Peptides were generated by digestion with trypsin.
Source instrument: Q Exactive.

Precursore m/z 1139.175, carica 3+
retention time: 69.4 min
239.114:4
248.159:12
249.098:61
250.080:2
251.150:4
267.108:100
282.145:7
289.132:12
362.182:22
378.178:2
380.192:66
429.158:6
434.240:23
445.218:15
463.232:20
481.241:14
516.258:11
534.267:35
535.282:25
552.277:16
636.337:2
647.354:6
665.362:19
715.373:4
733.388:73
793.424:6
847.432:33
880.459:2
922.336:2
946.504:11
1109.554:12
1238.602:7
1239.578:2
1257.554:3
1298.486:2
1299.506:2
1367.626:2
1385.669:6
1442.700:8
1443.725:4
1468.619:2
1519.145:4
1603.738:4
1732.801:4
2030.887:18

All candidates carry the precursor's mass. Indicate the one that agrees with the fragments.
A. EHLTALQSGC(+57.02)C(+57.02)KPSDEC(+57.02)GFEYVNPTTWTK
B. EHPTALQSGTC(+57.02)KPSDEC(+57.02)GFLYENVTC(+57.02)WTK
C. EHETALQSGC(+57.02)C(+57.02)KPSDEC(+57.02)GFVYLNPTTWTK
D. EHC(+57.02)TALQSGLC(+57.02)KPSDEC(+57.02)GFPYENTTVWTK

It's A: EHLTALQSGC(+57.02)C(+57.02)KPSDEC(+57.02)GFEYVNPTTWTK.

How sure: 99%
Fragment ions: 239.114 a2, 248.159 y2, 249.098 b2-H2O, 251.150 int(HL), 267.108 b2, 289.132 int(C(+57.02)K), 362.182 b3-H2O, 380.192 b3, 434.240 y3, 463.232 b4-H2O, 481.241 b4, 534.267 b5-H2O, 535.282 y4, 552.277 b5, 636.337 y5, 647.354 b6-H2O, 665.362 b6, 715.373 y6-H2O, 733.388 y6, 793.424 b7, 847.432 y7, 880.459 b8, 946.504 y8, 1109.554 y9, 1238.602 y10, 1257.554 b11, 1367.626 b12-H2O, 1385.669 y11, 1442.700 y12, 2030.887 y17